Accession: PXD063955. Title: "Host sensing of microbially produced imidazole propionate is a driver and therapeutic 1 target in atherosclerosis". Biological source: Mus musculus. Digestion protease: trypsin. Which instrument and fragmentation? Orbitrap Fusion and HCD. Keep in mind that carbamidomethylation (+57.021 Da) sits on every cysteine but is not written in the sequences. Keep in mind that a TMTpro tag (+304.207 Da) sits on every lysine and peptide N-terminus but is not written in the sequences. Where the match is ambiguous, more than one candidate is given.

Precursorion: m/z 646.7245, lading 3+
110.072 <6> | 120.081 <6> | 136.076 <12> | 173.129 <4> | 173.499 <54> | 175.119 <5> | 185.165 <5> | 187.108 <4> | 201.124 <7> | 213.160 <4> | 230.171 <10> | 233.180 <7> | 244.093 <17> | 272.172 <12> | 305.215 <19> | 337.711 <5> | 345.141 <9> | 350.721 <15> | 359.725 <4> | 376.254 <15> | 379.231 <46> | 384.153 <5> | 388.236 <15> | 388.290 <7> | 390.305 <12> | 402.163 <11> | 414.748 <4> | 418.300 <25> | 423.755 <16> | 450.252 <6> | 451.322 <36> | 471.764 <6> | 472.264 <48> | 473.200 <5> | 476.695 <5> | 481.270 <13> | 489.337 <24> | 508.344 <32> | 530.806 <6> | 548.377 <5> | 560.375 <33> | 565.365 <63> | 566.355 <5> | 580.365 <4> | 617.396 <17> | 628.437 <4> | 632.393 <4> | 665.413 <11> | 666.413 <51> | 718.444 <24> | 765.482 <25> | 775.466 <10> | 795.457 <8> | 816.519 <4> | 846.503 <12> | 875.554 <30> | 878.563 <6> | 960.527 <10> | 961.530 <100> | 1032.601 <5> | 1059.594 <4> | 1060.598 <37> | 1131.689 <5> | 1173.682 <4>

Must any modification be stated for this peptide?
Yes. On the peptide: deamidation on N8.

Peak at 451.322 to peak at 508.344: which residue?
The separation is 57.022, consistent with glycine (G) at residue mass 57.021.

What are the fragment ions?
y1 +K (451.322) | y2 +G (508.344) | y3 +G (565.365) | y4 +T (666.413) | y5 +V (765.482) | y6 +I (878.563) | b1 +A (376.254) | b2 +I (489.337) | b3 +A (560.375) | b4 +G (617.396) | b5 +T (718.444) | b6 +G (775.466) | b7 +A (846.503) | b8 +N[Deamidated] (961.530) | b9 +V (1060.598) | b10 +I (1173.682) | a9 (1032.601) | int(VT-CO) (173.129) | int(VI-CO) (185.165) | int(VT) (201.124) | int(VI) (213.160) | int(GAN[Deamidated]) (244.093) | int(TGAN[Deamidated]) (345.141) | whole tag (305.215)

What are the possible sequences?
AIAGTGAN[Deamidated]VIVTGGK
How sure: 99%